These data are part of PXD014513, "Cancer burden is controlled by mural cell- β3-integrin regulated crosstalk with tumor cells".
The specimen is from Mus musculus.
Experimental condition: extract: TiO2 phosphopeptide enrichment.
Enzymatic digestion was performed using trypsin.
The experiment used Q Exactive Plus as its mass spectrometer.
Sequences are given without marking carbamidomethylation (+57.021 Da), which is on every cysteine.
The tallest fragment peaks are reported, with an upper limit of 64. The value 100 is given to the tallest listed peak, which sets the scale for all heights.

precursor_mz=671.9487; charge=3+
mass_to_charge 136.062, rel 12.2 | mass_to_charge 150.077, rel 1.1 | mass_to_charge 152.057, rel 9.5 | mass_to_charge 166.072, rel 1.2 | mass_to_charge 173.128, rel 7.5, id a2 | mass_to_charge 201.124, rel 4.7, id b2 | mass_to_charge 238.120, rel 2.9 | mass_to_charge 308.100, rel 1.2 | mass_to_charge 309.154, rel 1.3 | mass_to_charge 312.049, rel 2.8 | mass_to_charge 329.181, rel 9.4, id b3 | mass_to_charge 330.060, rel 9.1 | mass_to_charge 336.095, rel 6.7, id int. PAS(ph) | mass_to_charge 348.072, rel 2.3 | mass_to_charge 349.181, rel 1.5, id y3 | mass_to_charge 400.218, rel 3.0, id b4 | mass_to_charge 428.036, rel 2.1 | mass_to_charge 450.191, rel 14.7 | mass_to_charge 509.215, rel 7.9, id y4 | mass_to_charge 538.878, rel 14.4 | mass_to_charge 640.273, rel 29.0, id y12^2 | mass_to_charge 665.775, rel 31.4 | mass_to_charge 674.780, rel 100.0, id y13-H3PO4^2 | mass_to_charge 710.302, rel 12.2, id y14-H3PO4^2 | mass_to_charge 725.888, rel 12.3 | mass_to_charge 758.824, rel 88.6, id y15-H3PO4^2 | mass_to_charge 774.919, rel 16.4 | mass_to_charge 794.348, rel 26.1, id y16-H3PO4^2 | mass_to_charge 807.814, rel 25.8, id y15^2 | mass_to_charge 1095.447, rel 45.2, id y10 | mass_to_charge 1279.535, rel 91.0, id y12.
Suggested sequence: SLQAPAS(ph)PSSSTSSHCSSR
How sure: 98%
Not ruled out: none found
Molecular formula: C75H125N26O35PS; Theoretical neutral mass: 2012.8259 Da; Precursor mass error: -0.8 ppm; Intensity explained: 77%; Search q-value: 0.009; From protein: PALM2-AKAP2 fusion protein (Pakap, O54931); Location: 342-360; Species: Mus musculus; Neutral mass: 2012.824 Da; Residues whose order the peaks leave open: S1-L2, P5-S7, P8-S9, S10-H15, S17-R19